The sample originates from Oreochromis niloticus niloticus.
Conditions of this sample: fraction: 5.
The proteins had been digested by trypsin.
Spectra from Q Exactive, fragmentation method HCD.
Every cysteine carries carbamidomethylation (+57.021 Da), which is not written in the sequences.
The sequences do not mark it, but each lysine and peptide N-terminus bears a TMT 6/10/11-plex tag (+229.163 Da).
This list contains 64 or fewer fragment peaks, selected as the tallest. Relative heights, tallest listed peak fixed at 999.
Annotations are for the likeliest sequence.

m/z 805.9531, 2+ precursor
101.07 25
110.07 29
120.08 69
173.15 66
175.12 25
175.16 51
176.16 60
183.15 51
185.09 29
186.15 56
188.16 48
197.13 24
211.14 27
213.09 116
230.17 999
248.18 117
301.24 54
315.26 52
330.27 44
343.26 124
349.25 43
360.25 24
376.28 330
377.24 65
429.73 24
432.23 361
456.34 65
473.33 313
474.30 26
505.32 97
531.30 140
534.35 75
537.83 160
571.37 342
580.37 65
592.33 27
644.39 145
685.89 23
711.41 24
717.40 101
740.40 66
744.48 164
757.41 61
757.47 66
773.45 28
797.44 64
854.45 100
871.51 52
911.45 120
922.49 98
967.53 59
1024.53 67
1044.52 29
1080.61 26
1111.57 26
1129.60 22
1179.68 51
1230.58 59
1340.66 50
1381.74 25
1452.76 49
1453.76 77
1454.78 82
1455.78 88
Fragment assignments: y1 +K = 376.28 | y3 +GF = 580.37 | y4 +C = 740.40 | y5 +N = 854.45 | y6 +L = 967.53 | y7 +L = 1080.61 | y8 +V = 1179.68 | b2 +SD = 432.23 | b3 +V = 531.30 | b4 +L = 644.39 | b5 +L = 757.47 | b6 +N = 871.51 | prec-NH3 2+ = 797.44 | immonium F = 120.08 | intact tag = 230.17
Interpretation: SDVLLNCGFK
Conf.: 99%
Could also be: n/a
Modifications: only the fixed ones | Precursor error: +0.8 ppm | Cleavages seen: 7 of 9 | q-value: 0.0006 | Protein: TAP binding protein like (tapbpl, I3K576) | Taxon: Oreochromis niloticus | Measured neutral mass: 1609.892 Da